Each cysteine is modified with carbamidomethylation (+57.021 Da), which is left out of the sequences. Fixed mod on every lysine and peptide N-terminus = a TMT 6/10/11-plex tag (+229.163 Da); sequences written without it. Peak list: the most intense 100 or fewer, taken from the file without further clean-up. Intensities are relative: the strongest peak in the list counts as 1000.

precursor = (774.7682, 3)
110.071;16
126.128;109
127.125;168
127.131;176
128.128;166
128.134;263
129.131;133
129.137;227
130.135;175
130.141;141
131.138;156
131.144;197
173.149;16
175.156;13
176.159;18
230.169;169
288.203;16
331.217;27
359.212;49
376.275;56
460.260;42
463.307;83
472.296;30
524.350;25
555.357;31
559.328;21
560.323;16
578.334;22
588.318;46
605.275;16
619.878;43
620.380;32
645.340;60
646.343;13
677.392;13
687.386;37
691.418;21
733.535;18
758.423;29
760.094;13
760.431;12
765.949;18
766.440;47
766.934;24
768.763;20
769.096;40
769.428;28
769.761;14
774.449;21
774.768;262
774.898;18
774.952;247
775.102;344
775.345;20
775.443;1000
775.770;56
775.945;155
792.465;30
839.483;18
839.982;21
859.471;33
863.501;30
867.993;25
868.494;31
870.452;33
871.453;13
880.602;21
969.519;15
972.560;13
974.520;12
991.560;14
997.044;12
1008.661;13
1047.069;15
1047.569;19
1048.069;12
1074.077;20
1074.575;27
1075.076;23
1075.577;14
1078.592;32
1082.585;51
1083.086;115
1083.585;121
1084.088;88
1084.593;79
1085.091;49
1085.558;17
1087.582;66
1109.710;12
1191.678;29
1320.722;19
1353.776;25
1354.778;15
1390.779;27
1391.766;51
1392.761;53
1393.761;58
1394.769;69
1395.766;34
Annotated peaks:
mz,ion
376.275,y1
733.535,y2
880.602,y3
1008.661,y4
1109.710,y5
555.357,y5(2+)
619.878,y6(2+)
1353.776,y7
677.392,y7(2+)
839.483,y10(2+)
867.993,y11(2+)
331.217,b1
460.260,b2
588.318,b3
645.340,b4
870.452,b6
969.519,b7
859.471,y11-17(2+)
560.323,a3
768.763,precursor-18(3+)
769.096,precursor-17(3+)
774.768,precursor(3+)
230.169,tag ion
126.128,tag reporter
127.125,tag reporter
127.131,tag reporter
128.128,tag reporter
128.134,tag reporter
129.131,tag reporter
129.137,tag reporter
130.135,tag reporter
130.141,tag reporter
131.138,tag reporter
131.144,tag reporter
620.380,y6(2+)+i
646.343,b4+i
769.428,precursor-17(3+)+i
769.761,precursor-17(3+)+2i
775.102,precursor(3+)+i
839.982,y10(2+)+i
868.494,y11(2+)+i
871.453,b6+i
1354.778,y7+i
Sequence: TEQGPQVDETQFKK
How sure: firm
Formula: C94[13C]12H171N22[15N]3O32; Precursor error: -0.3 ppm; Matched intensity: 52%; Cleavages seen: 12 of 13; Protein: Aldehyde dehydrogenase, mitochondrial (Aldh2, P47738); Taxon: Mus musculus; Order not fixed by the main ion series: P5-Q6

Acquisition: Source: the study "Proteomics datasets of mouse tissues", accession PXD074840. The sample was taken from Mus musculus. Recorded for this sample: strain: C57BL/6N; sex: male and female mixed in TMT set. Protein digestion was performed with trypsin. Precursors were fragmented using HCD; instrument: Orbitrap Exploris 240.